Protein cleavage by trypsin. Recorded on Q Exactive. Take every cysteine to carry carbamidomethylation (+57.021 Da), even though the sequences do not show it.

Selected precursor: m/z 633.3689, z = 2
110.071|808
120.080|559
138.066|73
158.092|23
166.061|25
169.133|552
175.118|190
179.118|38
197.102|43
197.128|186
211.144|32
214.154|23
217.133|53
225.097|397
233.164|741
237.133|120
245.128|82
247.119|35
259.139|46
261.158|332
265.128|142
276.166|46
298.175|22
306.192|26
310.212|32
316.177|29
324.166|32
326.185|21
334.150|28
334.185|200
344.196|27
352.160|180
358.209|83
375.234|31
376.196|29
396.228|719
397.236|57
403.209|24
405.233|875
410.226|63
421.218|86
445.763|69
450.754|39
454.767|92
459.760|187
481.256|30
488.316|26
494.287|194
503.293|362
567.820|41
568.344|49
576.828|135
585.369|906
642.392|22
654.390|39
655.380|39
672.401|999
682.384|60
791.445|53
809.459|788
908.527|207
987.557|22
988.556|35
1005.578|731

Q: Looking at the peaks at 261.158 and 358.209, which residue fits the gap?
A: A difference of 97.051 is observed; it matches proline (P), residue mass 97.053.

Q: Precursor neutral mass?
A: 1264.723 Da, calculated as (m/z − 1.00728) × 2.

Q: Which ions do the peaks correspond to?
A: {"imm(H)": 110.071, "imm(F)": 120.080, "y1-NH3": 158.092, "int PV-CO": 169.133, "y1": 175.118, "int HS-CO": 197.102, "int PV": 197.128, "int PI": 211.144, "int FP-CO": 217.133, "int HS": 225.097, "a2": 233.164, "int VH": 237.133, "int FP": 245.128, "y2-NH3": 259.139, "b2": 261.158, "y2": 276.166, "int SPI": 298.175, "int PIV": 310.212, "int VHS": 324.166, "int PVH": 334.185, "int FPV": 344.196, "b3": 358.209, "y3": 375.234, "y7-H2O++": 396.228, "y7++": 405.233, "int PVHS": 421.218, "y8-H2O++": 445.763, "y8++": 454.767, "int FPVH": 481.256, "y4": 488.316, "y9-H2O++": 494.287, "y9++": 503.293, "y10-H2O++": 567.820, "y5-NH3": 568.344, "y10++": 576.828, "y5": 585.369, "y6-H2O": 654.390, "y6-NH3": 655.380, "y6": 672.401, "y7-H2O": 791.445, "y7": 809.459, "y8": 908.527, "y9-NH3": 988.556, "y9": 1005.578}

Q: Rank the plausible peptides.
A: IFPVHSPIVTR, probability 99%

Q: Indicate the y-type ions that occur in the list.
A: y1, y2, y3, y4, y5, y6, y7, y8, y9 and y10.

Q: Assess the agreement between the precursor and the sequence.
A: With a calculated m/z of 633.3719, the error comes to -4.7 ppm.

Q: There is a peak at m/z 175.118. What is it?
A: m/z 175.118 represents y1, namely the last residue (R), charge 1+.

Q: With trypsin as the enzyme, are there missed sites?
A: None present.